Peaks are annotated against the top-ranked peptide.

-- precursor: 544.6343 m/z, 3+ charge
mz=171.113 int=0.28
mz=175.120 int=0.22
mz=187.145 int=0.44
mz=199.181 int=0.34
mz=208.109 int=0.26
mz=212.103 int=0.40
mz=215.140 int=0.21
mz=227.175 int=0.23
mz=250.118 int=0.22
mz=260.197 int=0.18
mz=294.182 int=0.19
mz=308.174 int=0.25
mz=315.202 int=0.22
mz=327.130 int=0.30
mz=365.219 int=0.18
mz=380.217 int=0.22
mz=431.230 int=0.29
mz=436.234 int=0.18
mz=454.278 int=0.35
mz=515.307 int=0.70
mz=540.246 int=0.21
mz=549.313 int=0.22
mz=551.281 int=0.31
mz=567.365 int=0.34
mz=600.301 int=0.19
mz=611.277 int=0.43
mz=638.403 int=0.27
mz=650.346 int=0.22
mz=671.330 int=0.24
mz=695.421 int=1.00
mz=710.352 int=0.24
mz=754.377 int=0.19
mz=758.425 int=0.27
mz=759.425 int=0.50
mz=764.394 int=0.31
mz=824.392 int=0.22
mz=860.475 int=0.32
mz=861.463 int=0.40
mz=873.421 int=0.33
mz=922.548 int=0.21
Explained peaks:
260.197 y2
308.174 int(IGH)
327.130 int(PND)
454.278 y4
540.246 int(PNDVN)
567.365 y5
611.277 b5
638.403 y6
695.421 y7
710.352 b6
824.392 b7
922.548 y9
Putative peptide: [Acetyl]-NKPNDVNLGAIGHLK (very likely)
Formula: C71H118N22O22
Neutral mass: 1630.881 Da
Stretches of unproven order: N1-D5, G12-H13, L14-K15

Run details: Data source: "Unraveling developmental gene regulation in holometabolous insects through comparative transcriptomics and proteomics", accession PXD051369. Sample: Bombyx mori. Experimental condition: material: whole animal; time: pupa, day 3 post-pupation; stage: pupa. For digestion, trypsin was used. Precursors were fragmented using HCD; instrument: Orbitrap Exploris 480.